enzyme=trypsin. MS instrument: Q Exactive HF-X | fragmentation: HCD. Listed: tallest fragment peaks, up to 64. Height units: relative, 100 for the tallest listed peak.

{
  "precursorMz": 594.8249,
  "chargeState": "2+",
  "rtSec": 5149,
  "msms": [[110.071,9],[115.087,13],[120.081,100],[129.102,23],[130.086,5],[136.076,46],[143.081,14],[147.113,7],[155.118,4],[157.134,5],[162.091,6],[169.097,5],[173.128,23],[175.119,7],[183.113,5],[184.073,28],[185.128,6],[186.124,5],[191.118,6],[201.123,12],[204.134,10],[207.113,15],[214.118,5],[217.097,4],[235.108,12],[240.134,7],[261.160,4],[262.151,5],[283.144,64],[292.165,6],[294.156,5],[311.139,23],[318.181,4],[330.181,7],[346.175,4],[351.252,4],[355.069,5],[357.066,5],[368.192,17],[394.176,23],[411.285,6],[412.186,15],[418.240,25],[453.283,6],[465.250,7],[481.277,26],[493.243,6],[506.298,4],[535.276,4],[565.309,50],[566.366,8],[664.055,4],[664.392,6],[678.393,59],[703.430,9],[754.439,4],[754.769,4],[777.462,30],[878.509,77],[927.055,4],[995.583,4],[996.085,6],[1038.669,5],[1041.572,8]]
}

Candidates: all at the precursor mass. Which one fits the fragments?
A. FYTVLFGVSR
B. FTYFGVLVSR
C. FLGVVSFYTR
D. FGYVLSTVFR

A, i.e. FYTVLFGVSR.

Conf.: confident, 99%
Peak labels:
- immonium F, 120.081
- immonium Y, 136.076
- int TV-CO, 173.128
- y1, 175.119
- int TV-H2O, 183.113
- int TV, 201.123
- int LF, 261.160
- y2, 262.151
- a2, 283.144
- b2, 311.139
- int LFG, 318.181
- b3-H2O, 394.176
- b3, 412.186
- y4, 418.240
- b4-H2O, 493.243
- y5, 565.309
- y6, 678.393
- y7, 777.462
- y8, 878.509
- y9, 1041.572